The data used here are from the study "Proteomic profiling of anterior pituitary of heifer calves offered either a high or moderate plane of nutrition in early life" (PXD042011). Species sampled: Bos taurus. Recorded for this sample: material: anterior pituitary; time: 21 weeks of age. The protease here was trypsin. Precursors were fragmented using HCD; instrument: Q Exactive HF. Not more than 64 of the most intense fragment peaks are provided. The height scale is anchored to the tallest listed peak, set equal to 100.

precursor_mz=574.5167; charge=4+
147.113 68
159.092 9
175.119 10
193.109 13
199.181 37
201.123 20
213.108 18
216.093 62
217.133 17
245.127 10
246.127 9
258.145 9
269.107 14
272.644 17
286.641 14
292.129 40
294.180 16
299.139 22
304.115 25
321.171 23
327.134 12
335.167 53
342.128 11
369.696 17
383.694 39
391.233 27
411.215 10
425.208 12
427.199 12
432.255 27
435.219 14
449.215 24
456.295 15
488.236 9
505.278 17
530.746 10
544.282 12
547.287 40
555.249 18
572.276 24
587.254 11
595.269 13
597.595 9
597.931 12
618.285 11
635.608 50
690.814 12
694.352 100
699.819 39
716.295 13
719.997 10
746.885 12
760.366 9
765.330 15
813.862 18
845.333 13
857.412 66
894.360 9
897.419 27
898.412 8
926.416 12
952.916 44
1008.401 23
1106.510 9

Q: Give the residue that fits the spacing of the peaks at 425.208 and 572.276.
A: The separation is 147.068, consistent with phenylalanine (F) at residue mass 147.068.

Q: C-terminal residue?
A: The residue is lysine (K).

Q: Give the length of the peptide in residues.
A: 18 amino acid residues.

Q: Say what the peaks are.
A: 147.113 is y1, 294.180 is y2, 391.233 is y3, 505.278 is y4, 1106.510 is y9, 618.285 is y10++, 699.819 is y11++, 765.330 is y12++, 813.862 is y13++, 719.997 is y17+++, 269.107 is b2, 425.208 is b3, 213.108 is b3++, 572.276 is b4, 286.641 is b4++, 335.167 is b5++, 383.694 is b6++, 897.419 is b7, 449.215 is b7++, 530.746 is b8++, 595.269 is b9++, 597.595 is b14+++, 952.916 is b15++, 635.608 is b15+++, 690.814 is y11-H2O++, 555.249 is b4-NH3, 544.282 is a4, 217.133 is int FP-CO, 245.127 is int FP, 435.219 is int MRF, 597.931 is b14+++ 13C

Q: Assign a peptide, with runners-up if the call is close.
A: HMRFPPMYEENSRDNPFK (confidence 99%)

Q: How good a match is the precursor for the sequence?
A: Compared with the calculated m/z (574.5163), the error amounts to +0.7 ppm.

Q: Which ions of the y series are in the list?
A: y1, y2, y3, y4, y9, y10, y11, y12, y13 and y17.